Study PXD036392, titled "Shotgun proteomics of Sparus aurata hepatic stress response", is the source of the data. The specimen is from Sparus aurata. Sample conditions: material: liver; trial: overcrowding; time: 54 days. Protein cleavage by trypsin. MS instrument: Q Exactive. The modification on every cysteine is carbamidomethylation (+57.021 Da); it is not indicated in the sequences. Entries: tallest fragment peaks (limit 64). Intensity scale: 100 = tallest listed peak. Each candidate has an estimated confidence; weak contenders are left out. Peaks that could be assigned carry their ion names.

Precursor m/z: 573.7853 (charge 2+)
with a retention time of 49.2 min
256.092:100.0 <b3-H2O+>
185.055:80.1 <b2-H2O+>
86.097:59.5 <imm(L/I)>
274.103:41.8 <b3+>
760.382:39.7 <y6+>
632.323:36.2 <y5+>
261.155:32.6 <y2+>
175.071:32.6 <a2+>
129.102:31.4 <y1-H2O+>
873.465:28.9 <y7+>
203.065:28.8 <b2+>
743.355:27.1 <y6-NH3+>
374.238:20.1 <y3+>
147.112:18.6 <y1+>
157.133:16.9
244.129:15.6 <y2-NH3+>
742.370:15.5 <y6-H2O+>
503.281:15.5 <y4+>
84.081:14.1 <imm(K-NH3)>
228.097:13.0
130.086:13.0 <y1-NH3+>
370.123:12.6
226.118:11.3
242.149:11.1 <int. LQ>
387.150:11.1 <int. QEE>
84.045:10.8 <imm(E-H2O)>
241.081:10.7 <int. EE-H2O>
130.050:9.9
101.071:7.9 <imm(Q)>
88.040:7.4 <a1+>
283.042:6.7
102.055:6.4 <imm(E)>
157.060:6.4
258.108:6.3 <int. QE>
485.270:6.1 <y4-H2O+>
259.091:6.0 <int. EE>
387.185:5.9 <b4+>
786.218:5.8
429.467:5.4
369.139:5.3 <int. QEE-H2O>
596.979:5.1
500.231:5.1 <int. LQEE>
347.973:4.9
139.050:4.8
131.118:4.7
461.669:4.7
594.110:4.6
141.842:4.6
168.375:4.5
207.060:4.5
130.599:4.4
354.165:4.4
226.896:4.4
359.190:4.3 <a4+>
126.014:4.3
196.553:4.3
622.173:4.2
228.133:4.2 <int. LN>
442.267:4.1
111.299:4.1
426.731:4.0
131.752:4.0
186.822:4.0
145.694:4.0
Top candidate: DSALQEELNK (99%)
Calculated monoisotopic mass: 1145.5564 Da
Precursor mass error: -0.3 ppm
Intensity explained: 81%
Cleavages seen: 8 of 9
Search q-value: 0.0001
Source protein: Actinin alpha 4 (ACTN4, A0A671W9K9)
Position in protein: 690-699